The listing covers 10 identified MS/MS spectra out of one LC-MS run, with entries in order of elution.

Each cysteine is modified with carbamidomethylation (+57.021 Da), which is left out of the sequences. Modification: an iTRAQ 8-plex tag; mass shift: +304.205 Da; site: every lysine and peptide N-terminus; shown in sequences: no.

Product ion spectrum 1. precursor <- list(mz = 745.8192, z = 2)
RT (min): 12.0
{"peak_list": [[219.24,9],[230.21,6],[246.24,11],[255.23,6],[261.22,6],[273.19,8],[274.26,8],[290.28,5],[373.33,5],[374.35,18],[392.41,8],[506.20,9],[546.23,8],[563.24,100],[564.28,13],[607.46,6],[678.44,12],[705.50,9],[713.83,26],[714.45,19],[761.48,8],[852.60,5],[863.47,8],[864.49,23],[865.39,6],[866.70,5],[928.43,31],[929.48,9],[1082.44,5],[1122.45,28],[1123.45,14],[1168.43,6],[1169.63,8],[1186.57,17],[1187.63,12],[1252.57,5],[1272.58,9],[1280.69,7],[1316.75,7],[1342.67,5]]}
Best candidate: SNCM(ox)DCLDR (confidence 99%)
Calculated mass: 1489.6266 Da; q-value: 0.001; From protein: Phosphatidylinositol-3-phosphatase SAC1 (Sacm1l, Q9ES21); Order taken from the database: C3-M4, C6-L7
Matched peaks: 290.28 [y2], 563.24 [y4], 678.44 [y5], 392.41 [b1], 506.20 [b2], 928.43 [b5], 1316.75 [b8], 546.23 [y4-NH3], 1082.44 [y8-NH3], 273.19 [y2-NH3 or y4-H2O 2+], 564.28 [y4 M+1], 929.48 [b5 M+1]

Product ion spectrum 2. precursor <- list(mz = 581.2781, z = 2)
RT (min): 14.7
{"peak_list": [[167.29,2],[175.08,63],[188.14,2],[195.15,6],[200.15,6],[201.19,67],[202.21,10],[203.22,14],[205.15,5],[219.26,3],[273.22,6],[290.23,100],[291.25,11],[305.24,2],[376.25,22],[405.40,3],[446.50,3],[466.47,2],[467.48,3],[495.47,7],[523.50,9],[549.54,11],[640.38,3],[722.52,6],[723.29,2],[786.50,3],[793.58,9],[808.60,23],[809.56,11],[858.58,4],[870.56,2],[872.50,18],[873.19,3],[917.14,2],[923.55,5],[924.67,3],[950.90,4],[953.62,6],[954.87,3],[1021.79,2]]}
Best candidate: AFSM(ox)DDR (confidence 98%)
Calculated mass: 1160.5439 Da; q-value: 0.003; From protein: Toll-interacting protein (Tollip, A2RUW1); Order taken from the database: S3-M4
Matched peaks: 175.08 [y1], 290.23 [y2], 405.40 [y3], 786.50 [y6], 376.25 [b1], 523.50 [b2], 872.50 [b5], 273.22 [y2-NH3], 495.47 [a2]

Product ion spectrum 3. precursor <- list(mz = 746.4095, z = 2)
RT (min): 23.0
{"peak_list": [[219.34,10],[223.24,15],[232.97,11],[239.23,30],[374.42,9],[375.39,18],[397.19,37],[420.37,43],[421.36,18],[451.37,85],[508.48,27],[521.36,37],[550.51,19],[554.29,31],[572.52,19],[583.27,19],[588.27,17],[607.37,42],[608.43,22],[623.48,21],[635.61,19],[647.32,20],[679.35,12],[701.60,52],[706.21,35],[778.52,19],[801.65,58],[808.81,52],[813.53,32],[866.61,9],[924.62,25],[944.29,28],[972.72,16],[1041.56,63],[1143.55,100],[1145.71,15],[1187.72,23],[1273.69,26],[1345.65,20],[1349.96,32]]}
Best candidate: DTYEEVK (confidence 99%)
Calculated mass: 1490.8078 Da; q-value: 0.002; From protein: Ethanolamine-phosphate cytidylyltransferase (Pcyt2, O88637); Order taken from the database: Y3-E4
Matched peaks: 451.37 [y1], 550.51 [y2], 420.37 [b1], 521.36 [b2], 813.53 [b4], 1041.56 [b6], 924.62 [b5-H2O]

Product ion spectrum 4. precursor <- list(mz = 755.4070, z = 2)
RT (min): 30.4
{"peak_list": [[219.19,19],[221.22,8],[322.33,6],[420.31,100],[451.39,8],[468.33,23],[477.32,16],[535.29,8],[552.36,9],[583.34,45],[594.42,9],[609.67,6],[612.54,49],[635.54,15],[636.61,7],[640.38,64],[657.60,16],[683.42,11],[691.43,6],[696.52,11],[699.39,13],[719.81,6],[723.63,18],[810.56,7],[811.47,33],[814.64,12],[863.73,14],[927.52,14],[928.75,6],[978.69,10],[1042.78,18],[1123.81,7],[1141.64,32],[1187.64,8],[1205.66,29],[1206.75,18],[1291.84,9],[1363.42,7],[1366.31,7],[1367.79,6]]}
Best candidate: YDIDM(ox)TK (confidence 99%)
Calculated mass: 1508.8006 Da; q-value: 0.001; Order taken from the database: none
Matched peaks: 451.39 [y1], 552.36 [y2], 699.39 [y3], 814.64 [y4], 927.52 [y5], 1042.78 [y6], 468.33 [b1], 583.34 [b2], 696.52 [b3], 811.47 [b4], 535.29 [y2-NH3]

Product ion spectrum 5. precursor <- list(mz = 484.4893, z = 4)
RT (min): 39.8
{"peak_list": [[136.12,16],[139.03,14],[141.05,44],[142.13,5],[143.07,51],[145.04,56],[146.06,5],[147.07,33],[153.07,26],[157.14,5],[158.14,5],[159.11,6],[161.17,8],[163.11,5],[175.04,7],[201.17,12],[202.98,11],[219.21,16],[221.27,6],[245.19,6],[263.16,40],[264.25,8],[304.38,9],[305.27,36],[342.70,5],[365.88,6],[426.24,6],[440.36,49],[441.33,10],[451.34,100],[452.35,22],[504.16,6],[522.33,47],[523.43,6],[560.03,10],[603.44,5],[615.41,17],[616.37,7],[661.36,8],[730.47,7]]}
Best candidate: YFDSGDYNM(ox)AK (confidence 98%)
Calculated mass: 1933.9341 Da; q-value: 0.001; Order taken from the database: Y1-F2, G5-M9
Matched peaks: 451.34 [y1], 522.33 [y2], 560.03 [y7 2+], 603.44 [y8 2+], 615.41 [b2], 730.47 [b3], 440.36 [a1], 136.12 [Y immonium], 452.35 [y1 M+1], 523.43 [y2 M+1], 616.37 [b2 M+1]

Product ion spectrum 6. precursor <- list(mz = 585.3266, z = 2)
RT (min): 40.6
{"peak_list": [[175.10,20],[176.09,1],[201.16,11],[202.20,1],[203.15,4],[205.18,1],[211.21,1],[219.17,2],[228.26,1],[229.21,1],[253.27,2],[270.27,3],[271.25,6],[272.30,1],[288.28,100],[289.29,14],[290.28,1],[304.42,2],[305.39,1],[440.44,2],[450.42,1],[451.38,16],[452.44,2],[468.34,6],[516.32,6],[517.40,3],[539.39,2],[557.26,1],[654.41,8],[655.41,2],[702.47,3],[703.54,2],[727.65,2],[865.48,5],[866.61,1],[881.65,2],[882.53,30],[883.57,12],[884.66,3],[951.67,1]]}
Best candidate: YADIDIR (confidence 95%)
Calculated mass: 1168.6395 Da; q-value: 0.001; From protein: Kinase D-interacting substrate of 220 kDa (Kidins220, Q9EQG6); Order taken from the database: I4-D5
Matched peaks: 175.10 [y1], 288.28 [y2], 516.32 [y4], 702.47 [y6], 468.34 [b1], 539.39 [b2], 654.41 [b3], 882.53 [b5], 270.27 [y2-H2O], 271.25 [y2-NH3], 865.48 [b5-NH3], 517.40 [y4 M+1], 655.41 [b3 M+1], 866.61 [b5-NH3 M+1], 883.57 [b5 M+1]

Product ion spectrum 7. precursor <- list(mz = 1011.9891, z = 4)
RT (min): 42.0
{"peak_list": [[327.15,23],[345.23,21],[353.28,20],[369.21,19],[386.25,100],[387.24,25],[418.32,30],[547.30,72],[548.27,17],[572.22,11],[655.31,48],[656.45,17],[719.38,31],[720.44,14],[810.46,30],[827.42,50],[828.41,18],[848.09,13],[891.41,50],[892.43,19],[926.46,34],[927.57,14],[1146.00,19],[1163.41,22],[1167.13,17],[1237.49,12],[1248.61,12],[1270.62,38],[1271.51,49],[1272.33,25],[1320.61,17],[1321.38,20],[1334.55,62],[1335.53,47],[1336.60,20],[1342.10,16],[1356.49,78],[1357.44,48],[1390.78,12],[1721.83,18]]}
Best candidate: LEPRPPVTEVPYRNQEDSEVAPSCVGDM(ox)ADNPR (confidence 90%)
Calculated mass: 4043.9260 Da; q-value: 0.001; Order taken from the database: P3-D17, S18-E19, S23-V25, G26-D27, A29-D30, N31-R33
Matched peaks: 386.25 [y3], 572.22 [y5], 719.38 [y6], 891.41 [y8], 1237.49 [y11], 1334.55 [y12], 1167.13 [y31 3+], 418.32 [b1], 1163.41 [b17 2+], 1271.51 [b19 2+], 848.09 [b19 3+], 1320.61 [b20 2+], 1356.49 [b21 2+], 369.21 [y3-NH3], 547.30 [b2 or b7 2+], 387.24 [y3 M+1], 720.44 [y6 M+1], 892.43 [y8 M+1], 1335.53 [y12 M+1]

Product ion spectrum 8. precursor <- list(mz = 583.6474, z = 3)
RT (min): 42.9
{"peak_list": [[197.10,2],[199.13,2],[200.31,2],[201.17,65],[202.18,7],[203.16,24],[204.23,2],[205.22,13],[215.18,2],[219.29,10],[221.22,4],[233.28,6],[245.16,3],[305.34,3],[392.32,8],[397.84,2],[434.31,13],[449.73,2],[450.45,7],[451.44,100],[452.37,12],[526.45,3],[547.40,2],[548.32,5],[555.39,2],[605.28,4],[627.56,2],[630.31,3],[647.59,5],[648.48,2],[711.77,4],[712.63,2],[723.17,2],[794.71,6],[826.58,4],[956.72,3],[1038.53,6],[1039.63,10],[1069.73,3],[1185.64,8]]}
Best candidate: ENVM(ox)EDFLK (confidence 99%)
Calculated mass: 1747.9276 Da; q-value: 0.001; From protein: 6-phosphofructo-2-kinase/fructose-2,6-bisphosphatase 2 (Pfkfb2, Q9JJH5); Order taken from the database: M4-E5
Matched peaks: 451.44 [y1], 826.58 [y4], 434.31 [b1], 548.32 [b2], 647.59 [b3], 1038.53 [b6], 1185.64 [b7], 452.37 [y1 M+1], 648.48 [b3 M+1]

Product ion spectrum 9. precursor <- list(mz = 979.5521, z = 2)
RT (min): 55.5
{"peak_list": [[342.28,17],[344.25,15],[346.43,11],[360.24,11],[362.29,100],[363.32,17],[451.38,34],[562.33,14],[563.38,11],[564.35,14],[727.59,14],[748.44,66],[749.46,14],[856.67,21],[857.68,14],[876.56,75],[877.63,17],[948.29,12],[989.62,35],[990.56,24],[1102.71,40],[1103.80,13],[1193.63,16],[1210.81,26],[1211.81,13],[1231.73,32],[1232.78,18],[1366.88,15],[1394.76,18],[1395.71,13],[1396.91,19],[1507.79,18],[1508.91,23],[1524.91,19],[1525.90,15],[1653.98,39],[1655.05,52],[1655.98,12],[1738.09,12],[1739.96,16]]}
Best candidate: GAEADQIIEYLK (confidence 99%)
Calculated mass: 1957.0982 Da; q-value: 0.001; From protein: Aminoacyl tRNA synthetase complex-interacting multifunctional protein 1 (Aimp1, Q4G079); Order taken from the database: A4-D5
Matched peaks: 451.38 [y1], 564.35 [y2], 727.59 [y3], 856.67 [y4], 1210.81 [y7], 1396.91 [y9], 1525.90 [y10], 362.29 [b1], 562.33 [b3], 748.44 [b5], 876.56 [b6], 989.62 [b7], 1102.71 [b8], 1231.73 [b9], 1394.76 [b10], 1507.79 [b11], 1508.91 [y10-NH3], 363.32 [b1 M+1], 749.46 [b5 M+1], 857.68 [y4 M+1], 877.63 [b6 M+1], 990.56 [b7 M+1], 1103.80 [b8 M+1], 1211.81 [y7 M+1], 1232.78 [b9 M+1], 1395.71 [b10 M+1]

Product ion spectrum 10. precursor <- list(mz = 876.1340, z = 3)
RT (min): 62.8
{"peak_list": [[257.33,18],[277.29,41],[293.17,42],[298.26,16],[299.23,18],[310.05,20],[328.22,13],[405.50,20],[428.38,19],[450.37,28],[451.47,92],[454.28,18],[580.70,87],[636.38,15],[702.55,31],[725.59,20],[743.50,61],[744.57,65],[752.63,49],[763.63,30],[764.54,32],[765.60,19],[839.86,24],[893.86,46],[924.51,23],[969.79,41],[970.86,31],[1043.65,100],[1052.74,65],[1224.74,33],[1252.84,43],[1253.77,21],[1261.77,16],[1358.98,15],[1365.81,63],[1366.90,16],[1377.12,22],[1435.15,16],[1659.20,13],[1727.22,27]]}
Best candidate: DSSAVCQSLLYELLYEK (confidence 99%)
Calculated mass: 2625.3821 Da; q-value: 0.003; From protein: ubiquitinyl hydrolase 1 (Otud4, A0ABK0LA32); Order taken from the database: D1-V5, Y11-E12
Matched peaks: 451.47 [y1], 580.70 [y2], 743.50 [y3], 969.79 [y5], 1261.77 [y7], 744.57 [y9 2+], 764.54 [b5], 924.51 [b6], 1052.74 [b7], 1252.84 [b9], 1365.81 [b10], 725.59 [y3-H2O], 765.60 [b5 M+1], 970.86 [y5 M+1], 1253.77 [b9 M+1], 1366.90 [b10 M+1]

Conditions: Sample from Rattus rattus. Experimental condition: material: INS-1E insulinoma cells; strain: INS-1E. Proteins were proteolysed with trypsin. Fragment spectra were generated by CID and measured on LTQ Orbitrap Velos. Low-resolution MS/MS; allow 0.5 m/z on fragment masses.